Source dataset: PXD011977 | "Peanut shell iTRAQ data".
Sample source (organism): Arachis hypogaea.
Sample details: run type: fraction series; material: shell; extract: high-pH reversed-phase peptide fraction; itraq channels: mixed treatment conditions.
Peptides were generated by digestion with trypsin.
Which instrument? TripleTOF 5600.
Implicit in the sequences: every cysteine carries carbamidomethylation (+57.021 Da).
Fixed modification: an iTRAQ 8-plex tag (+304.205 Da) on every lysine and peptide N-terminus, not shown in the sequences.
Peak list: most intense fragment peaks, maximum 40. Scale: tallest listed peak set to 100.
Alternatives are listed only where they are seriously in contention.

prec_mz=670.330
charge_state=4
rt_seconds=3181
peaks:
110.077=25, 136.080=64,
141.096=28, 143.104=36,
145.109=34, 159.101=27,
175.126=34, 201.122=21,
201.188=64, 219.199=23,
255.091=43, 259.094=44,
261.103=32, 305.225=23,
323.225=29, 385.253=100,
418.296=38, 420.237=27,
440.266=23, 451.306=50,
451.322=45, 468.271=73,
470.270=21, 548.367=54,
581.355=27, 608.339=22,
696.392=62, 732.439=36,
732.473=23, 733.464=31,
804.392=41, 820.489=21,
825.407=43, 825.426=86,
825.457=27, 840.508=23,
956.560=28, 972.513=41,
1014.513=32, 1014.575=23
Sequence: YIDEFVDYMEIHSPSPK 0.99
Explained intensity: 31%
Bond coverage: 9 of 16
Assigned peaks:
451.322,y(1)
468.271,b(1)
470.270,y(6)-17^2
548.367,y(2)
581.355,b(2)
696.392,b(3)
804.392,y(11)^2
825.426,b(4)
956.560,y(6)
972.513,b(5)